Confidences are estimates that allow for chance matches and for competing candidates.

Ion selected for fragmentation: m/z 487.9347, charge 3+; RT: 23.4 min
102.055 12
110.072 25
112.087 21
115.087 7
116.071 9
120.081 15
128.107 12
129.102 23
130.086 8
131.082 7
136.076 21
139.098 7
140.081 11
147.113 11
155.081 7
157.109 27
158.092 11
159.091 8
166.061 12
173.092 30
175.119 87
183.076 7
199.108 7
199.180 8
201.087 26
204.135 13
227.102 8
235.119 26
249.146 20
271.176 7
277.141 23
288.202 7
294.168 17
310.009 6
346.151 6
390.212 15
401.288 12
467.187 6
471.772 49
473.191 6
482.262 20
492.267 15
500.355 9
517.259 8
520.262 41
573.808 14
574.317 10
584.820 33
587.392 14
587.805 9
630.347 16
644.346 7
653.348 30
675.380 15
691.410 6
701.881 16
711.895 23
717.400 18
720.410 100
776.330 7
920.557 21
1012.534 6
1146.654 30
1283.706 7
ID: RHPEYAVSVLLR plus a sodium ion in place of a proton (+21.982 Da), site not determined (confidence 90%)
From protein: Albumin (ALB, P02769)
Position in protein: 360-371
Taxon: Bos taurus
Peaks accounted for:
- y1, 175.119
- y2, 288.202
- y3, 401.288
- y4, 500.355
- y5, 587.392
- y8, 920.557
- y10²⁺, 584.820
- y11²⁺, 653.348
- b2, 294.168
- b10²⁺, 587.805
- b11²⁺, 644.346
- y1-H2O, 157.109
- y1-NH3, 158.092
- y2-NH3, 271.176
- b2-NH3, 277.141
- parent-NH3³⁺, 482.262
- imm(H), 110.072
- imm(R-NH3), 112.087
- imm(Y), 136.076

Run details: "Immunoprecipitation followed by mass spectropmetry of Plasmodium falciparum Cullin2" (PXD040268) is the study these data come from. Sample organism: Plasmodium falciparum 3D7. Conditions of this sample: material: asexual blood-stage parasites (saponin-isolated); genotype: PfCullin-2-cDDHA knock-in (HA-tagged); treatment: bait PfCullin-2-HA; extract: anti-HA immunoprecipitate. Proteolysis was carried out with trypsin. Spectra from Q Exactive HF, fragmentation method HCD.